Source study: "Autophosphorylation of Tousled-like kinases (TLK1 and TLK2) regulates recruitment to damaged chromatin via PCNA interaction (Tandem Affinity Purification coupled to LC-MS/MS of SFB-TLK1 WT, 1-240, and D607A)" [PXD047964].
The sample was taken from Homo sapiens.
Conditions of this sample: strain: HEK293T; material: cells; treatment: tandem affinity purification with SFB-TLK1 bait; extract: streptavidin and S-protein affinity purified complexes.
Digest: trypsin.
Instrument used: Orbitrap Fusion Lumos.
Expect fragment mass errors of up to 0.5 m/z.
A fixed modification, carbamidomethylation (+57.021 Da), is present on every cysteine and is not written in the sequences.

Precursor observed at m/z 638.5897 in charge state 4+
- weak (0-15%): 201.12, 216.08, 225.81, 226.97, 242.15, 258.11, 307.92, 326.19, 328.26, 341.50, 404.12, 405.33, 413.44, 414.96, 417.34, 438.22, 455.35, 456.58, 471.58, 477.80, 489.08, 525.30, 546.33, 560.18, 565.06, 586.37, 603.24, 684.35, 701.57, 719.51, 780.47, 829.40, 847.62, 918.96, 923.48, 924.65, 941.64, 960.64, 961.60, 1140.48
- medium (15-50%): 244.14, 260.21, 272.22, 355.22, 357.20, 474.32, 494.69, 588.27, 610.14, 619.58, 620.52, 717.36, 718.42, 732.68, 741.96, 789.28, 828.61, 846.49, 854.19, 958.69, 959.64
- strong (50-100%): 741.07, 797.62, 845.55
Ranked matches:
1. GRKPFGHNQSQQDILQENTILK: 0.99
Modified residues: none; Chemical formula: C110H179N35O35; Calculated monoisotopic mass: 2550.3303 Da; Mass error: -0.2 ppm; Bond coverage: 10 of 21; Neutral mass: 2550.330 Da; Cleavage: one end was not made by the enzyme; Order not fixed by the main ion series: G1-F5, G6-H7, N8-Q11, Q12-D13, T19-I20, L21-K22
What each peak is: 260.21 y2+ +LK; 474.32 y4+ +TI; 588.27 y5+ +N; 717.36 y6+ +E; 845.55 y7+ +Q; 958.69 y8+ +L; 586.37 b5+; 780.47 b7+ +GH; 619.58 b11++; 413.44 b11+++; 741.07 b13++ +QD; 494.69 b13+++; 797.62 b14++ +I; 854.19 b15++ +L; 242.15 y2-H2O+; 355.22 y3-H2O+; 941.64 y8-NH3+; 846.49 y7+ iso1; 959.64 y8+ iso1